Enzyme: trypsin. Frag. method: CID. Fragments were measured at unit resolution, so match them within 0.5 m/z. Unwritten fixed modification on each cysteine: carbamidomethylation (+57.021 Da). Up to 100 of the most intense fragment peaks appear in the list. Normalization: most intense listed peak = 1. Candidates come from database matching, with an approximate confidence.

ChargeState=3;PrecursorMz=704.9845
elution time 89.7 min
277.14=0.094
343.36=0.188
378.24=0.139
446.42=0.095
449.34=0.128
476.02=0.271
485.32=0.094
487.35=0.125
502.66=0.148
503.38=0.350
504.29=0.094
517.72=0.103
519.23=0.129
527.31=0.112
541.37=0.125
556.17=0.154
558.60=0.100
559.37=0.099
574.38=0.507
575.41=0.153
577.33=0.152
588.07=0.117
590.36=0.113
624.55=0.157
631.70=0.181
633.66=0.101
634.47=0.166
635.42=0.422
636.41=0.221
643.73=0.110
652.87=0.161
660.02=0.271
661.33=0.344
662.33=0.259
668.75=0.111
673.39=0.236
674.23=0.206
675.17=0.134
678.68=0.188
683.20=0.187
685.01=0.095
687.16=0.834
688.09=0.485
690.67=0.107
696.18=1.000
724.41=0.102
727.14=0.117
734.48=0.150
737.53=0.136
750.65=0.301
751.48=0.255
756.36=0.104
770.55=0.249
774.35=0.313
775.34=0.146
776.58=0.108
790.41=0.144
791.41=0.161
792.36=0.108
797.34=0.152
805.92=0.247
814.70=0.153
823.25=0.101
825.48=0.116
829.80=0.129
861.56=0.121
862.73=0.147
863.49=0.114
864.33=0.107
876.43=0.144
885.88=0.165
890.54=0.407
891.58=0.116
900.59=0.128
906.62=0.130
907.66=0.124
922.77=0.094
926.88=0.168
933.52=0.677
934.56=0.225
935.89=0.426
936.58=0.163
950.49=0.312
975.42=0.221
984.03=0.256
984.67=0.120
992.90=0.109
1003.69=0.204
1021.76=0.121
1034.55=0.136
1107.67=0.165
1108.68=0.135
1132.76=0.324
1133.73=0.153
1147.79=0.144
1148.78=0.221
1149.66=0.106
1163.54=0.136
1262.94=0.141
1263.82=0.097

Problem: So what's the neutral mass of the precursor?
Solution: Neutral mass = 3 × (m/z − 1.00728) = 2111.932 Da.

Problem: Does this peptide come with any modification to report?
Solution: None.

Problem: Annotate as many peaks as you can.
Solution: 343.36 (y3 +PVK) | 503.38 (y4 +C) | 790.41 (y7 +SEA) | 950.49 (y8 +C) | 727.14 (y13^2+) | 935.89 (y17^2+) | 661.33 (b6) | 861.56 (b8 +SL) | 1163.54 (b11 +CAA) | 485.32 (b4-H2O or y4-H2O) | 574.38 (y5 or b5) | 770.55 (y14^2+ or b14^2+) | 805.92 (y15^2+ or b15^2+) | 504.29 (y4 isotope)

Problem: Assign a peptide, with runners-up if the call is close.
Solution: ELPYASSLCAACSEACPVK, probability 99%